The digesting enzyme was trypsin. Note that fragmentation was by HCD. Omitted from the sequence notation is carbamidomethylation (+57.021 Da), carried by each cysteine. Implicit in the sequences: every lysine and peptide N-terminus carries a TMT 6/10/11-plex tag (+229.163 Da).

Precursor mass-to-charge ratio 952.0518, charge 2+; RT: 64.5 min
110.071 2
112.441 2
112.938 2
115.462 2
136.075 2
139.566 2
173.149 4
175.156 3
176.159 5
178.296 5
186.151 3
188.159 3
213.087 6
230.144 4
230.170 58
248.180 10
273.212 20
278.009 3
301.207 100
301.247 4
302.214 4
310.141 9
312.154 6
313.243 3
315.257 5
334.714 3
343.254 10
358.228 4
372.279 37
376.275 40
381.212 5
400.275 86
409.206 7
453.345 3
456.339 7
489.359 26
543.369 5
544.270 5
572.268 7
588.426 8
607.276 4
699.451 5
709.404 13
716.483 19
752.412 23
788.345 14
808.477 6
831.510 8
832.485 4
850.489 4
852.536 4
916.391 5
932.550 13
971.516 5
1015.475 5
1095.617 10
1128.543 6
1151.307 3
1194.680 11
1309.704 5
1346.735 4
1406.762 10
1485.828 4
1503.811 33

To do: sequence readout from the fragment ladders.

The precursor at m/z 952.0518, charge 2+, has a neutral mass of 1902.089 Da.

Stepping through the y ions from the C-terminus, beginning from water plus a proton (19.018):
y1 376.275: +357.257 = K(+229.16)
y2 489.359: +113.084 = L/I
y3 588.426: +99.067 = V
y4 716.483: +128.057 = Q
y5 831.510: +115.027 = D
y6 932.550: +101.040 = T
y7 1095.617: +163.067 = Y
y8 1194.680: +99.063 = V
y9 1309.704: +115.024 = D
y10 1406.762: +97.058 = P
y11 1503.811: +97.049 = P
Subtract the last y ion from the whole peptide (MH+): 399.29 = maybe A + V, or G + L/I, after taking off the terminal +229.16; order not shown

b series, N-terminal end first, starting from the mass of a proton (1.007):
b1 301.207: +300.200 = A with the terminal +229.16
b2 400.275: +99.068 = V
b(n) 709.404: +309.129 = unidentified residues
b(n) 808.477: +99.073 = V

Matched to AVPPDVYTDQVIK, 1902.087 Da calc. These steps cannot tell L from I.

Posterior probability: 99%
Identified fragments: y1+ at 376.275, y2+ at 489.359, y3+ at 588.426, y4+ at 716.483, y5+ at 831.510, y6+ at 932.550, y7+ at 1095.617, y8+ at 1194.680, y9+ at 1309.704, y10+ at 1406.762, y11+ at 1503.811, y11++ at 752.412, b1+ at 301.207, b2+ at 400.275, b5+ at 709.404, b6+ at 808.477, b7+ at 971.516, y4-NH3+ at 699.451, y11-H2O+ at 1485.828, a1+ at 273.212, a2+ at 372.279, internal PD at 213.087, internal PPD at 310.141, internal PDV at 312.154, internal VPPD at 409.206, internal PPDVY at 572.268, immonium Y at 136.075, intact tag at 230.170